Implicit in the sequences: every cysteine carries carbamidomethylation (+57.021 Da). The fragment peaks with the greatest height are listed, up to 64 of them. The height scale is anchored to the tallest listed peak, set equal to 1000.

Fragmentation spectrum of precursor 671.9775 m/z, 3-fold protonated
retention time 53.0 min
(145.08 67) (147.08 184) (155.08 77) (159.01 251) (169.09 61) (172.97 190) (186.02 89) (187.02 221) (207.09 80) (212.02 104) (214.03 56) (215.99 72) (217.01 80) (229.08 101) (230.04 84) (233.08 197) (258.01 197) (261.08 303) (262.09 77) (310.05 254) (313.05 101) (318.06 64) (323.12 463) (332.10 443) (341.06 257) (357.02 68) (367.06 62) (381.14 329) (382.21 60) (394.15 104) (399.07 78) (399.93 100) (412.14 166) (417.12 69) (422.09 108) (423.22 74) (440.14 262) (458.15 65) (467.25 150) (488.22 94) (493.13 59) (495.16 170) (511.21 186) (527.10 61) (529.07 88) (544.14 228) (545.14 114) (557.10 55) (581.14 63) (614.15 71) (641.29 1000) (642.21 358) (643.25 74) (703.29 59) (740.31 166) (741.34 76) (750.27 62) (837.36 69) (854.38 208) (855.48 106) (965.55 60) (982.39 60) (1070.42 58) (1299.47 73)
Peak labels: 641.29 = y5, 642.21 = y5 isotope, 381.14 = y3, 440.14 = b5-H2O, 341.06 = b4-H2O, 310.05 = y2, 159.01 = imm. W, 544.14 = y4, 187.02 = b2, 854.38 = y7, 258.01 = b3, 511.21 = b6-H2O, 147.08 = y1, 740.31 = y6, 855.48 = y7 isotope, 529.07 = b6, 741.34 = y6 isotope, 1299.47 = y11, 837.36 = y7-NH3, 458.15 = b5, 169.09 = b2-H2O, 382.21 = y3 isotope, 982.39 = y8
Shortlist:
  EGATVAWDDSQNVPYAYK (confidence 0.99)
Precursor mass error: -0.5 ppm; Backbone bonds with an ion: 13 of 17; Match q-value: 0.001; Neutral mass: 2012.911 Da; Residues the ladder does not order: E1-G2, T4-V5, D8-S10

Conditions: The digesting enzyme was trypsin. The experiment used HCD for fragmentation. Fragments were measured at unit resolution, so match them within 0.5 m/z.